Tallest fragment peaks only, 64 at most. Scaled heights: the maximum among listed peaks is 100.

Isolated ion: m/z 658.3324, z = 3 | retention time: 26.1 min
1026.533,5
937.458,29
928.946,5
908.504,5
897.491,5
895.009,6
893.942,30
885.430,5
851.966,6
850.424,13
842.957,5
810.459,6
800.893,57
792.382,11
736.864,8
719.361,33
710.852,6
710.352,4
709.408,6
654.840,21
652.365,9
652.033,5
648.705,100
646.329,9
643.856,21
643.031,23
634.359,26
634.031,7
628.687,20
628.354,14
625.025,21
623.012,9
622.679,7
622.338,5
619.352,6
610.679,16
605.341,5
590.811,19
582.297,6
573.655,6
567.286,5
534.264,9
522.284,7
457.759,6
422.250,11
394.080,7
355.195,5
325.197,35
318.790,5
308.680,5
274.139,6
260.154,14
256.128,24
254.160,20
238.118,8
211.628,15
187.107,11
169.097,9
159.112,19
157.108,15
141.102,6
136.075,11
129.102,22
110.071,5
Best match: VSSVYEQHESTPLRGRQ, almost certain
Chemical formula: C83H133N27O29; Theoretical neutral mass: 1971.9763 Da; Cleavages seen: 9 of 16; Protein's organism: Homo sapiens; Stretches of unproven order: S10-Q17
Assigned peaks: y8^2 (457.759), y9^2 (522.284), y10^2 (590.811), y11^2 (654.840), y12^2 (719.361), y13^2 (800.893), y14^2 (850.424), y14^3 (567.286), y15^2 (893.942), y16^2 (937.458), b2 (187.107), b3 (274.139), y6-NH3 (709.408), y7-NH3 (810.459), y8-NH3 (897.491), y9-NH3 (1026.533), y10-NH3^2 (582.297), y11-NH3^2 (646.329), y12-H2O^2 (710.352), y12-NH3^2 (710.852), y13-NH3^2 (792.382), y15-NH3^2 (885.430), y16-NH3^2 (928.946), b2-H2O (169.097), b3-H2O (256.128), b4-H2O (355.195), a2 (159.112), imm. H (110.071), imm. Y (136.075)

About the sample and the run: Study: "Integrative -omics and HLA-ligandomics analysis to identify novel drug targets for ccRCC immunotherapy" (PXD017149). Sample source (organism): Homo sapiens. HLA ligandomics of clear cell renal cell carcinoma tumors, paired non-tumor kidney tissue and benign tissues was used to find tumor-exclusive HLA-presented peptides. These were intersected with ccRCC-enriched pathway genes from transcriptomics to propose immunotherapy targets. Take into account that no protease digestion was applied to these peptides. Instrument = LTQ Orbitrap; fragmentation = HCD.